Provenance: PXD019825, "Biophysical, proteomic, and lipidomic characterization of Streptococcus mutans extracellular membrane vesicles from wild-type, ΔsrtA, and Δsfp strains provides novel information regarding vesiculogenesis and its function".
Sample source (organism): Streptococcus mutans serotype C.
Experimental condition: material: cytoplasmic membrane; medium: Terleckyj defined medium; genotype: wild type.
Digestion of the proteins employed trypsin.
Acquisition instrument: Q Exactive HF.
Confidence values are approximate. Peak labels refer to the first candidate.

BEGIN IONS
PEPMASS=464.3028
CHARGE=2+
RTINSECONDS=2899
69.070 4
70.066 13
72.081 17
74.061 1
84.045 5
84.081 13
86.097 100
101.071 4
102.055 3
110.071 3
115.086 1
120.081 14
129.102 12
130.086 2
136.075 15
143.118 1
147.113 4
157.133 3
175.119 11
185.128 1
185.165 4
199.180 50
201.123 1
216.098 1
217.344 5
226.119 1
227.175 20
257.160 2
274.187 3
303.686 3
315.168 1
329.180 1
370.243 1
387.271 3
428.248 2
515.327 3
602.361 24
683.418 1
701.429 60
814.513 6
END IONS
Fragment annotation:
72.081: imm. V
84.045: imm. Q-NH3
86.097: imm. L/I
101.071: imm. Q
175.119: y1
199.180: a2
216.098: int SQ
227.175: b2
257.160: y2-NH3
274.187: y2
315.168: int VSQ
329.180: int SQL
370.243: y3-NH3
387.271: y3
428.248: int IVSQ
515.327: y4
602.361: y5
683.418: y6-H2O
701.429: y6
814.513: y7
Candidate sequences:
- IIVSQLVR (confidence 0.99)
Formula: C42H78N12O11 | Calculated mass: 926.5913 Da | Mass error: -0.3 ppm | Intensity explained: 75% | Bond coverage: 7 of 7 | From protein: DNA-directed RNA polymerase subunit beta (rpoB, Q8DS46) | Residues: 133-140 | Precursor neutral mass: 926.591 Da | Order not fixed by the main ion series: none